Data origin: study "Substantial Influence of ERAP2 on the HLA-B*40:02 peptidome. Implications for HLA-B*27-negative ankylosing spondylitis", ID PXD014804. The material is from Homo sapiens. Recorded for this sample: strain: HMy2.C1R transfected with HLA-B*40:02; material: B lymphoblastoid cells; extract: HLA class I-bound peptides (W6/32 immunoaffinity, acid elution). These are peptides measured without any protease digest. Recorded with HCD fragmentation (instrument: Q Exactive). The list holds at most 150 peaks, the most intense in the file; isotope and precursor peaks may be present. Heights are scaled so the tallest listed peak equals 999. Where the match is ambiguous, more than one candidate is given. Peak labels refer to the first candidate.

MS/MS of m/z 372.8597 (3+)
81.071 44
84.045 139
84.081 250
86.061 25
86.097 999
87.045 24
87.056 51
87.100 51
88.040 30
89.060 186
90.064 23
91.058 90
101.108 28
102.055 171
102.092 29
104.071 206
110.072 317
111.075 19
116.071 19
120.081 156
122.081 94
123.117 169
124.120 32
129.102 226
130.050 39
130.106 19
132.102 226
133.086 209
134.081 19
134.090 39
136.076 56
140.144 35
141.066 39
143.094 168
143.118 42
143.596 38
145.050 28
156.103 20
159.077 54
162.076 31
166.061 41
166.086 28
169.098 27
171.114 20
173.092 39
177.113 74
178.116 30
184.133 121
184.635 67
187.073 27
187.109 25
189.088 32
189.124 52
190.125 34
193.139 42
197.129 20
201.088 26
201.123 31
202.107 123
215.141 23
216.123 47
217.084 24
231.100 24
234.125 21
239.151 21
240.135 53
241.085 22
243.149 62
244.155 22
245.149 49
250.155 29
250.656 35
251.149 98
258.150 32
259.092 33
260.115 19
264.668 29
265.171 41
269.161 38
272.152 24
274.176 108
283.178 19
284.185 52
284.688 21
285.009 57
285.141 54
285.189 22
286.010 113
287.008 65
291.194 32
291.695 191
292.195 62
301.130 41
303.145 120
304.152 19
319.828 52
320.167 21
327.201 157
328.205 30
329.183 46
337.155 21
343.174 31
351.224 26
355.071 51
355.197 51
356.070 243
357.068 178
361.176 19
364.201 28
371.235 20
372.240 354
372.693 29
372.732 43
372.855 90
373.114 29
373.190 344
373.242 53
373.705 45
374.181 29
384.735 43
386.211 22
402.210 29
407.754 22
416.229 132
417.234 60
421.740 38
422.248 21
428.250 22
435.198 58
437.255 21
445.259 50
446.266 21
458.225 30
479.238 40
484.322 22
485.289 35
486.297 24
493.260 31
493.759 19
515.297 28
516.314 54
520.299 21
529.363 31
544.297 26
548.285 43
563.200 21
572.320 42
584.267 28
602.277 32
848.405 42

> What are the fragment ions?
166.086: y1 +F; 303.145: y2 +H; 416.229: y3 +I; 515.297: y4 +V; 572.320: y5 +G; 329.183: b3 +KEA; 458.225: b4 +E; 602.277: b6 +SG; 240.135: b2-18; 584.267: b6-18; 101.108: a1; 84.045: immonium E-18; 84.081: immonium K-17; 86.097: immonium L/I; 102.055: immonium E; 110.072: immonium H; 120.081: immonium F; 87.100: immonium L/I iso1; 111.075: immonium H iso1; 304.152: y2 iso1; 417.234: y3 iso1

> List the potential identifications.
KEAESGVIHF
How sure: very strong, 99%

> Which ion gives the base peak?
The peak at m/z 86.097 is assigned to immonium L/I, which represents the immonium ion of leucine or isoleucine.

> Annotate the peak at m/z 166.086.
What appears at m/z 166.086 is y1, namely the last residue (F), charge 1+.